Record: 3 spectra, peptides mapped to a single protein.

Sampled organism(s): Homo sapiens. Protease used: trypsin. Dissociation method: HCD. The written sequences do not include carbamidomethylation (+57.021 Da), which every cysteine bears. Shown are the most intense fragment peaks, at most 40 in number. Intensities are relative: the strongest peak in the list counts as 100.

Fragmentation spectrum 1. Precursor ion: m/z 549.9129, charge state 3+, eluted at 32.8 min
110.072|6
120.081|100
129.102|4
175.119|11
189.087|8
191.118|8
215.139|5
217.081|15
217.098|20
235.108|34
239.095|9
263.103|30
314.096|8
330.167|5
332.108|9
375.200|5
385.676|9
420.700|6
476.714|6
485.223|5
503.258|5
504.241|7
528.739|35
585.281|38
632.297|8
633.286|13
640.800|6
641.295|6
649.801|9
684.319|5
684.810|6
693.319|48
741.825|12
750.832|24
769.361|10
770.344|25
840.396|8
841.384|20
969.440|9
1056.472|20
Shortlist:
  FDSELSQAHEEAQ(deam)R	99%
Peak assignments:
  110.07 immonium H
  120.08 immonium F
  175.12 y_1
  189.09 int. SE-CO
  217.08 int. SE
  235.11 a_2
  263.10 b_2
  314.10 int. DSE-H2O
  330.17 int. SEL
  332.11 int. DSE
  375.20 y_3
  385.68 y_6²⁺
  476.71 y_8-NH3²⁺
  485.22 y_8²⁺
  504.24 y_4
  528.74 y_9²⁺
  585.28 y_10²⁺
  633.29 y_5
  640.80 y_11-H2O²⁺
  641.30 y_11-NH3²⁺
  649.80 y_11²⁺
  684.32 y_12-H2O²⁺
  684.81 y_12-NH3²⁺
  693.32 y_12²⁺
  741.83 y_13-H2O²⁺
  750.83 y_13²⁺
  770.34 y_6
  841.38 y_7
  969.44 y_8
  1056.47 y_9

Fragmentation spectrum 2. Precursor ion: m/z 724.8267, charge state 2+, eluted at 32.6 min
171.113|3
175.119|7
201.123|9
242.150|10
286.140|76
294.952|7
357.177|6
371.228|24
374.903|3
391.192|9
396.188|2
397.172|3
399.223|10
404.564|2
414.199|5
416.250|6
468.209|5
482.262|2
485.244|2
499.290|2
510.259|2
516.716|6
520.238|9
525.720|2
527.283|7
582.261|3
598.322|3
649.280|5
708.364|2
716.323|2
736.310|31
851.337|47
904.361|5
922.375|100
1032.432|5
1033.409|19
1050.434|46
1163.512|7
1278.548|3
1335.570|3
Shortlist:
  LGDLQADSEESQ(deam)R	99%
Peak assignments:
  171.11 b_2
  175.12 y_1
  242.15 int. LQ
  286.14 b_3
  357.18 int. DLQ
  371.23 a_4
  391.19 y_3
  399.22 b_4
  414.20 int. GDLQ
  499.29 a_5
  510.26 b_5-NH3
  516.72 y_9-H2O²⁺
  520.24 y_4
  525.72 y_9²⁺
  527.28 b_5
  582.26 y_10²⁺
  598.32 b_6
  649.28 y_5
  716.32 prec-NH3²⁺
  736.31 y_6
  851.34 y_7
  904.36 y_8-H2O
  922.38 y_8
  1032.43 y_9-H2O
  1033.41 y_9-NH3
  1050.43 y_9
  1163.51 y_10
  1278.55 y_11
  1335.57 y_12

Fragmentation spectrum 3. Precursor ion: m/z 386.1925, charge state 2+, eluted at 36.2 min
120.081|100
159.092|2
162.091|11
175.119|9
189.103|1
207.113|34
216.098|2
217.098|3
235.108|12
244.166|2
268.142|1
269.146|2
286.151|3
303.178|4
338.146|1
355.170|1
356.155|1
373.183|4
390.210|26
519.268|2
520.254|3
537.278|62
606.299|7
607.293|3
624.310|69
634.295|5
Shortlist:
  FSFSQR	99%
Peak assignments:
  120.08 immonium F
  175.12 y_1
  207.11 a_2
  216.10 int. SQ
  217.10 b_2-H2O
  235.11 b_2
  269.15 y_4²⁺
  286.15 y_2-NH3
  303.18 y_2
  373.18 y_3-NH3
  390.21 y_3
  519.27 y_4-H2O
  520.25 y_4-NH3
  537.28 y_4
  606.30 y_5-H2O
  624.31 y_5

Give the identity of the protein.
Unconventional myosin-XVIIIa (MYO18A, Q92614).